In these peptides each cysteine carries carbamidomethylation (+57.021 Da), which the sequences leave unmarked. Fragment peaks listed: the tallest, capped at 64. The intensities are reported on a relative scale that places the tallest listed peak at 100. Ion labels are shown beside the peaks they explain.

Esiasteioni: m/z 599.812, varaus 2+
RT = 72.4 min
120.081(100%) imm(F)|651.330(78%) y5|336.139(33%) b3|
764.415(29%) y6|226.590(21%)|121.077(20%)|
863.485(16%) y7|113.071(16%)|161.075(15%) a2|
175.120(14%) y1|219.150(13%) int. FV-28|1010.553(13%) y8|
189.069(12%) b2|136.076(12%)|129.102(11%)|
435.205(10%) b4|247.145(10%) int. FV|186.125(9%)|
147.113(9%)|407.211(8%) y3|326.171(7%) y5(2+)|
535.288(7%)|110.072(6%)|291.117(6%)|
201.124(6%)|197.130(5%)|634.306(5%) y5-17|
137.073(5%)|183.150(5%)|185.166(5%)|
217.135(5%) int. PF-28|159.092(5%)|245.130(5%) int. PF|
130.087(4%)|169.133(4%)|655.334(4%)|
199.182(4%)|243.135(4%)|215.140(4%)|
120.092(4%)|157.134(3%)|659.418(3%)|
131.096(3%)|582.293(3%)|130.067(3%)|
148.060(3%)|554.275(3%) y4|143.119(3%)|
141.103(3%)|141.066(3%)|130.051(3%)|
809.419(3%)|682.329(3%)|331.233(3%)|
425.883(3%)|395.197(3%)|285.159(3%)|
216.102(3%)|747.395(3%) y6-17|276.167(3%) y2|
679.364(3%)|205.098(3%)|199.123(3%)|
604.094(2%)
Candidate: GMFVIPFMTR
P(correct): 99%
Modifications: none
Elemental formula: C56H87N13O12S2
Calculated monoisotopic mass: 1197.6039 Da
Matched intensity: 62%
Bond coverage: 8 of 9
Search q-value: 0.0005
Observed mass: 1197.609 Da
Cleavage: one end was not made by the enzyme
Residues whose order the peaks leave open: G1-M2

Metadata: Material from Arabidopsis thaliana was analysed. Sample details: strain: Col-0; genotype: wild type; treatment: 15N metabolic labelling. The sample was digested using trypsin. Fragmentation was carried out by HCD, with Orbitrap Exploris 240 as the instrument.